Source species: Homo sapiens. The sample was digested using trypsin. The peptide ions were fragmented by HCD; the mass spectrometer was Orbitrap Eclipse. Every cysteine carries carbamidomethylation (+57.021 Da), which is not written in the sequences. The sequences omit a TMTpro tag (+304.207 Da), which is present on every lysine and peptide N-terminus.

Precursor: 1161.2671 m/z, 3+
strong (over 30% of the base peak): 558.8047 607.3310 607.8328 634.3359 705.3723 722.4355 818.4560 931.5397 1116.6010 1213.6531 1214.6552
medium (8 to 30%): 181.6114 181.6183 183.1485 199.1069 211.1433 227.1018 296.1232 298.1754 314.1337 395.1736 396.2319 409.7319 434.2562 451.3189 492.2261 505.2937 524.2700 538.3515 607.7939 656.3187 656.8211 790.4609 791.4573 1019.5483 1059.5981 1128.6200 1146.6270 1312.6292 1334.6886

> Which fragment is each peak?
{"y1 +K": 451.3189, "y2 +S": 538.3515, "y4 +PS": 722.4355, "y8++": 607.7939, "y9++ +P": 656.3187, "b1 +E": 434.2562, "b2 +A": 505.2937, "b3 +E": 634.3359, "b4 +A": 705.3723, "b5 +L": 818.4560, "b6 +L": 931.5397, "b7 +Q": 1059.5981, "b8 +S": 1146.6270, "b10 +MG": 1334.6886, "y5-H3PO4": 791.4573, "y5-H3PO4++": 396.2319, "y7-H3PO4": 1019.5483, "y8-H3PO4": 1116.6010, "y8-H3PO4++": 558.8047, "y9-H3PO4": 1213.6531, "y9-H3PO4++": 607.3310, "a5": 790.4609, "int(PI-CO)": 183.1485, "int(TP)": 199.1069, "int(PI)": 211.1433, "int(PE)": 227.1018, "int(PES-H2O)": 296.1232, "int(SPI)": 298.1754, "int(PES)": 314.1337, "int(PESPI)": 524.2700, "y9-H3PO4++ isotope": 607.8328, "y9++ isotope": 656.8211, "y9-H3PO4 isotope": 1214.6552}

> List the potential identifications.
EAEALLQSMGLTPESPIVPPPMS[+79.9663]PSSK - 99%